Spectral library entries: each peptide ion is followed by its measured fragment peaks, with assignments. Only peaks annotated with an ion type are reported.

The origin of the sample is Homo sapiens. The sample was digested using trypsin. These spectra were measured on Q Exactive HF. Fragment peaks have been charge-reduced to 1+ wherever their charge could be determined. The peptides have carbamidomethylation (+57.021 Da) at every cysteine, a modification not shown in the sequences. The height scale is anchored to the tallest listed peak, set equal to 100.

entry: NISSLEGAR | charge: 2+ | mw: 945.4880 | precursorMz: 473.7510
173.129,3 (IS-CO internal)
175.119,17 (y1)
183.113,12 (IS-H2O internal)
200.139,80 (a2)
201.123,6 (IS internal)
215.139,6 (LE-CO internal)
228.134,17 (b2)
243.134,5 (LE internal)
303.177,8 (y3)
432.220,7 (y4)
632.336,16 (y6)
719.368,100 (y7)
Match probability: 99%

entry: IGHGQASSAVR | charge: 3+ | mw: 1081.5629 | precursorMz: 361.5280
110.072,23 (imm(H))
158.092,17 (y1-NH3)
175.119,100 (y1)
274.187,20 (y2)
344.154,10 (GQAS internal)
345.224,29 (y3)
432.256,80 (y4)
519.288,34 (y5)
775.406,13 (y8)
Match probability: 99%